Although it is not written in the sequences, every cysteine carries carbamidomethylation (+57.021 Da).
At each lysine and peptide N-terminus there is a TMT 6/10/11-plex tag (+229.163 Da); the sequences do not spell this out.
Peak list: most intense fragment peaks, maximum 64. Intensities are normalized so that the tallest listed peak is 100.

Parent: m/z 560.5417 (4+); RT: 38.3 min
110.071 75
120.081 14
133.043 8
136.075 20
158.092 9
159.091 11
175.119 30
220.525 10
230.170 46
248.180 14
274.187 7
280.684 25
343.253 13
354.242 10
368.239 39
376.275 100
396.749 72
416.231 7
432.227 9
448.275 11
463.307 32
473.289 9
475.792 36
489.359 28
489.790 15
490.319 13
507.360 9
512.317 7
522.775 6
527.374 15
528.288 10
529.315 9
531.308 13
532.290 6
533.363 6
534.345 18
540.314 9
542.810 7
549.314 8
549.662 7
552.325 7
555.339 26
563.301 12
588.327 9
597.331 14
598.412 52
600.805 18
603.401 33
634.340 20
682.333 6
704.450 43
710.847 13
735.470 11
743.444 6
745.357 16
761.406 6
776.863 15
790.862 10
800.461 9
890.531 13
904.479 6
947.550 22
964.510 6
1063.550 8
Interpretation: AFLGGDCLHYGCVPSK [confident, 99%]
Monoisotopic mass: 2238.1331 Da | Share of listed intensity explained: 33% | Bonds covered: 9 of 15 | Order taken from the database: A1-F2, L3-L8
Marked peaks:
H immonium: 110.071
F immonium: 120.081
C(cam) immonium: 133.043
Y immonium: 136.075
intact tag: 230.170
y(3)++: 280.684
y(1): 376.275
b(2): 448.275
y(2): 463.307
a(3): 533.363
b(9)++: 600.805
b(10)++: 682.333
b(11)++: 710.847
b(12)++: 790.862
b(8): 1063.550
Probable co-eluting peptide: ILAAHGWTNIK, charge 3, m/z 561.34; its peaks: y(2) 489.359, b(3) 527.374, b(4) 598.412, y(3) 603.401, y(4) 704.450, b(5) 735.470, y(5) 890.531, y(6) 947.550

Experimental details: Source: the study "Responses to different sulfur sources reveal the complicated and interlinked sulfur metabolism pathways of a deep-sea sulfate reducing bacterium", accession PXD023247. Taxon: Oceanidesulfovibrio marinus. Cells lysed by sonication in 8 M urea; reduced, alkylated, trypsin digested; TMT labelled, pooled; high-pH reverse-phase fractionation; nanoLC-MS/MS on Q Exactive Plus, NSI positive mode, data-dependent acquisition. Conditions of this sample: run type: fraction series; strain: CS1; material: cells. The peptides result from digestion with trypsin. Setup: Q Exactive Plus, HCD.